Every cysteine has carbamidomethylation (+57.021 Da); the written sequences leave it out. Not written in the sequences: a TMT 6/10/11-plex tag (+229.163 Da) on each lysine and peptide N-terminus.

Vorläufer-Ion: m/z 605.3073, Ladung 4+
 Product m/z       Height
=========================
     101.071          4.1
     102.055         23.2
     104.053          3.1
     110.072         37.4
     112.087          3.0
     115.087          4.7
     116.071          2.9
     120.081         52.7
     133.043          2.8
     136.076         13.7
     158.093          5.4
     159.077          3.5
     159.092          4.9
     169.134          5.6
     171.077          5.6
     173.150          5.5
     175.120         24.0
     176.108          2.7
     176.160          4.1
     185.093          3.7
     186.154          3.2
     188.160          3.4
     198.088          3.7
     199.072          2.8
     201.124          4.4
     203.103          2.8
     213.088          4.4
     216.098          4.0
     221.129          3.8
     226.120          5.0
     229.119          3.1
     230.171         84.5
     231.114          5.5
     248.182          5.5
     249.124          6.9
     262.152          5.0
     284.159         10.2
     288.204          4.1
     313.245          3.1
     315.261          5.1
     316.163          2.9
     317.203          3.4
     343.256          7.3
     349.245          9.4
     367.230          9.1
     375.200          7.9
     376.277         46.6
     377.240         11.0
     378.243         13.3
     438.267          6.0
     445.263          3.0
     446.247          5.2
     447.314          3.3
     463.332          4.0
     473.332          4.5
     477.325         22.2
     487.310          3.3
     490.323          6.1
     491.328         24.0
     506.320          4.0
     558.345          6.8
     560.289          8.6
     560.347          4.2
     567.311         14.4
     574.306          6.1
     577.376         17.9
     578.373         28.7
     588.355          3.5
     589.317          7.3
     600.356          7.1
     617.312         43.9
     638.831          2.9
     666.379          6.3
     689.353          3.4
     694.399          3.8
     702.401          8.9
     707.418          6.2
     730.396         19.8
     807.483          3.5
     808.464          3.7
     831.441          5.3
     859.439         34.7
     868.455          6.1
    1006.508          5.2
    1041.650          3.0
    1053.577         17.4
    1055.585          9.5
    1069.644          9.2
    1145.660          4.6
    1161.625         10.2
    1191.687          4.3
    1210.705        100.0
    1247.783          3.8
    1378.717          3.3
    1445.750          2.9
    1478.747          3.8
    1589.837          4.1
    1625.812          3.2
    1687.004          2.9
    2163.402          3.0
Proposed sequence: SENGLEFTSSGSANTETTK
Estimated confidence: confident, 99%
Calculated monoisotopic mass: 2417.1964 Da
Matched intensity: 41%
Bond coverage: 12 of 18
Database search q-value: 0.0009
Residues the ladder does not order: T8-N14
Labelled peaks:
102.055 → E immonium
120.081 → F immonium
198.088 → int GSA-H2O
216.098 → int GSA
230.171 → tag ion
317.203 → b1
376.277 → y1
446.247 → b2
477.325 → y2
560.289 → b3
578.373 → y3
589.317 → a4
617.312 → b4
702.401 → a5
707.418 → y4
730.396 → b5
808.464 → y5
831.441 → a6
859.439 → b6
1006.508 → b7

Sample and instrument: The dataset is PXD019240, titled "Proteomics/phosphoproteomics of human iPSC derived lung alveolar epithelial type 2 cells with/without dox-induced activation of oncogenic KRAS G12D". Sample source (organism): Homo sapiens. Conditions of this sample: strain: iPSC line with NKX2-1 GFP and SFTPC tdTomato reporters; material: iPSC-derived alveolar epithelial type 2 cells; genotype: doxycycline-inducible KRAS G12D in AAVS1; extract: whole proteome; tmt mix: doxycycline vs vehicle. The digestion used trypsin. Instrument used: Q Exactive HF-X. Charge deconvolution was applied to those fragments whose charge was readable.